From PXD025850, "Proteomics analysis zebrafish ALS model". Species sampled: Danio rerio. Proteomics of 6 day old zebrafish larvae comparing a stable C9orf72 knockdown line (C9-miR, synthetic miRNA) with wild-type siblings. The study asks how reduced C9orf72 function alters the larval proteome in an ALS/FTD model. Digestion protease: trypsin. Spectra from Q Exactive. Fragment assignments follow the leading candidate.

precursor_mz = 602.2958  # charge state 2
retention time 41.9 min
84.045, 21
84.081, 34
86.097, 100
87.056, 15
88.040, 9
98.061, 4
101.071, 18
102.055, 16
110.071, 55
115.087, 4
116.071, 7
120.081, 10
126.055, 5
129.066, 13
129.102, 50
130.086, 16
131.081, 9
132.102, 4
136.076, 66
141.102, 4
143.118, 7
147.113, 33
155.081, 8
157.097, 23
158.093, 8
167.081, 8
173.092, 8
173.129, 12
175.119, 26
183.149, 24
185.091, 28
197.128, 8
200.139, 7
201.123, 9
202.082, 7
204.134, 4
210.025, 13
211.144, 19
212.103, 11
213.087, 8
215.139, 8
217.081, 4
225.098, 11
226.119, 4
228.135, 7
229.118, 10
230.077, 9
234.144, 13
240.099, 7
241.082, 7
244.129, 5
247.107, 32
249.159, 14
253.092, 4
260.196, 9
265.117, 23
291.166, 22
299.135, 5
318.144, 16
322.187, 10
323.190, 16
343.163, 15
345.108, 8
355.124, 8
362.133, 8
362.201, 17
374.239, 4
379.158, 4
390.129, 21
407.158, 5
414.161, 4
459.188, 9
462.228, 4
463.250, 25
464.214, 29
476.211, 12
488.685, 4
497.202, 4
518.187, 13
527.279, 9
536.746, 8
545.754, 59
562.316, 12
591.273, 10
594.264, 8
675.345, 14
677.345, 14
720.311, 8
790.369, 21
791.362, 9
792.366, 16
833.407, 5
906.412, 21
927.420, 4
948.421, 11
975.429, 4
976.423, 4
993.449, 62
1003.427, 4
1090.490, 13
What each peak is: {"147.113": "y1 +K", "234.144": "y2 +S", "291.166": "y3 +G", "362.201": "y4 +A", "463.250": "y5 +T", "562.316": "y6 +V", "677.345": "y7 +D", "792.366": "y8 +D", "906.412": "y9 +N", "993.449": "y10 +S", "1090.490": "y11 +P", "545.754": "y11++", "211.144": "b2 +LP", "129.102": "y1-H2O", "130.086": "y1-NH3", "975.429": "y10-H2O", "976.423": "y10-NH3", "536.746": "y11-H2O++", "183.149": "a2", "299.135": "PSN internal", "414.161": "PSND internal", "84.081": "immonium K-NH3", "86.097": "immonium L/I", "87.056": "immonium N", "88.040": "immonium D"}
ID: LPSNDDVTAGSK
Match confidence: secure, 99%
Modified residues: none; Elemental formula: C49H82N14O21; Mass error: -0.7 ppm; Bonds covered: 11 of 11; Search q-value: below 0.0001; Measured neutral mass: 1202.577 Da; Stretches of unproven order: none